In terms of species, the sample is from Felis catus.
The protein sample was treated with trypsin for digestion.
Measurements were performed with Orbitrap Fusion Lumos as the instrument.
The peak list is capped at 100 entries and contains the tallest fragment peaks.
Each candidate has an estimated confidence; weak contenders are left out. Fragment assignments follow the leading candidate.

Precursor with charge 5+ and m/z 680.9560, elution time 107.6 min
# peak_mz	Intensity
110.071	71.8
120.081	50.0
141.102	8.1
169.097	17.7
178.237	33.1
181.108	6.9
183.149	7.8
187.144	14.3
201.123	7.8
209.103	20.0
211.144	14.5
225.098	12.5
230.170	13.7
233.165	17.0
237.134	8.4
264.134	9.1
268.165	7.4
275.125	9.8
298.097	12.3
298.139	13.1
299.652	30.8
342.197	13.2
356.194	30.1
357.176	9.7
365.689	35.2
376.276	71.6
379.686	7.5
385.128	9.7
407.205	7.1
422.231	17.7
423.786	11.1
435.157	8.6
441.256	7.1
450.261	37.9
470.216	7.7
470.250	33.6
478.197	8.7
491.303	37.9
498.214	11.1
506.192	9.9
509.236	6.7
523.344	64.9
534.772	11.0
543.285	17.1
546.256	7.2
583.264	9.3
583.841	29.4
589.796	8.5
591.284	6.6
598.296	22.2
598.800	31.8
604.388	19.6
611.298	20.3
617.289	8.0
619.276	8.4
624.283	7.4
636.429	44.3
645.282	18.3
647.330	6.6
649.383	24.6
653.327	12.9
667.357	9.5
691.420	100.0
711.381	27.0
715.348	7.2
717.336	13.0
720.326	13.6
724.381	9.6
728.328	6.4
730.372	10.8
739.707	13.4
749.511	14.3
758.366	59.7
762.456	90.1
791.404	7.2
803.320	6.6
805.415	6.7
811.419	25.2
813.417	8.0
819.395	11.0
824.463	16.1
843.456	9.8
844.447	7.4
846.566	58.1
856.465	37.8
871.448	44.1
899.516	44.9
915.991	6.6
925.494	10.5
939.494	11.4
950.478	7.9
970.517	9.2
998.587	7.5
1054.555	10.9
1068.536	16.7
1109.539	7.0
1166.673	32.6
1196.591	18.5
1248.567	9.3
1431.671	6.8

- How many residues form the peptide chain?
  Peptide length = 28 residues.

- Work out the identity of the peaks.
  376.276 → y1 +K[TMT6plex]
491.303 → y2 +D
604.388 → y3 +L
691.420 → y4 +S
762.456 → y5 +A
899.516 → y6 +H
450.261 → y6++
998.587 → y7 +V
1166.673 → y9 +PA
583.841 → y9++
856.465 → y14++
739.707 → y18+++
645.282 → b5
758.366 → b6 +L
379.686 → b6++
871.448 → b7 +L
970.517 → b8 +V
441.256 → y6-H2O++
915.991 → y15-H2O++
233.165 → a2
617.289 → a5
730.372 → a6
843.456 → a7
141.102 → internal-PA-CO
169.097 → internal-PA
181.108 → internal-HA-CO
201.123 → internal-LS
209.103 → internal-HA
225.098 → internal-SH
237.134 → internal-VH
268.165 → internal-PAV
275.125 → internal-HH
298.097 → internal-HC[Carbamidomethyl]
298.139 → internal-PAE
385.128 → internal-SHC[Carbamidomethyl]
435.157 → internal-C[Carbamidomethyl]HH
498.214 → internal-LSHC[Carbamidomethyl]
506.192 → internal-AC[Carbamidomethyl]HH
546.256 → internal-PAEFT
110.071 → Imm-H
120.081 → Imm-F
230.170 → tag ion

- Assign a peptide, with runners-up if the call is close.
  FLSHC[Carbamidomethyl]LLVTLAC[Carbamidomethyl]HHPAEFTPAVHASLDK[TMT6plex], probability 99%

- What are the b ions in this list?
  b5, b6, b7 and b8.

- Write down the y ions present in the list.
  y1, y2, y3, y4, y5, y6, y7, y9, y14 and y18.

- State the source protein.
  Hemoglobin subunit alpha (HBA, P07405), residues 100 to 127; the same sequence is also encoded elsewhere (other genes: 2).

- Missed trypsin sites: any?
  Zero missed sites.